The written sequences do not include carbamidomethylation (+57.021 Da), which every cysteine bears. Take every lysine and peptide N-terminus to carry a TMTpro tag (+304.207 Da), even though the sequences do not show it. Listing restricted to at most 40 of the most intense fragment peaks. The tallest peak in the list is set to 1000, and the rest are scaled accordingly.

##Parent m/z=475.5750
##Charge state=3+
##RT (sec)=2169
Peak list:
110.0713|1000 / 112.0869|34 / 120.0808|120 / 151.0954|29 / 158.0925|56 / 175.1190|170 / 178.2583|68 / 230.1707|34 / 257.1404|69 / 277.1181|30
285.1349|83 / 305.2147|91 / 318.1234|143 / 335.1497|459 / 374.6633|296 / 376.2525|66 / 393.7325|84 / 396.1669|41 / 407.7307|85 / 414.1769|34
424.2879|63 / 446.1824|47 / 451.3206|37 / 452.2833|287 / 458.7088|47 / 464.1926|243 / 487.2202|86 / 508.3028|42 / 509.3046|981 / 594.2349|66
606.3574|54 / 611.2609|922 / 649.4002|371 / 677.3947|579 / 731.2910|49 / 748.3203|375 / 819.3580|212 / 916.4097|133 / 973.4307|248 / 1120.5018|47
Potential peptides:
1) FGPAHFECR, 99%
Modified residues: only the fixed ones; Elemental formula: C58[13C]7H94N16[15N]2O16S; Error: +2.8 ppm; Intensity explained: 95%; Cleavages seen: 8 of 8; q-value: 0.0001; Precursor neutral mass: 1423.703 Da
What each peak is: 110.0713 -> imm(H), 112.0869 -> imm(R-NH3), 120.0808 -> imm(F), 158.0925 -> y1-NH3+, 175.1190 -> y1+, 257.1404 -> int HF-CO, 277.1181 -> int FE, 285.1349 -> int HF, 305.2147 -> tag ion, 318.1234 -> y2-NH3+, 335.1497 -> y2+, 374.6633 -> y5++, 396.1669 -> int HFE-H2O, 407.7307 -> b5++, 414.1769 -> int HFE, 424.2879 -> a1+, 446.1824 -> y3-H2O+, 452.2833 -> b1+, 458.7088 -> y7++, 464.1926 -> y3+, 487.2202 -> y8++, 509.3046 -> b2+, 594.2349 -> y4-NH3+, 606.3574 -> b3+, 611.2609 -> y4+, 649.4002 -> a4+, 677.3947 -> b4+, 731.2910 -> y5-NH3+, 748.3203 -> y5+, 819.3580 -> y6+, 916.4097 -> y7+, 973.4307 -> y8+

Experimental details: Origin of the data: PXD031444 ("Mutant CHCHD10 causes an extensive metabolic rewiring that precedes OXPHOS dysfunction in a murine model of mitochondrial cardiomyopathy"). Species of origin: Mus musculus. The study asks how mutant CHCHD10 drives metabolic rewiring and the mitochondrial integrated stress response in the heart before bioenergetic failure. Heart tissue from CHCHD10 knock-in mutant mice and wild-type controls was profiled by proteomics. Peptides were generated by digestion with trypsin. Mass spectrometer Orbitrap Fusion Lumos, fragmentation HCD.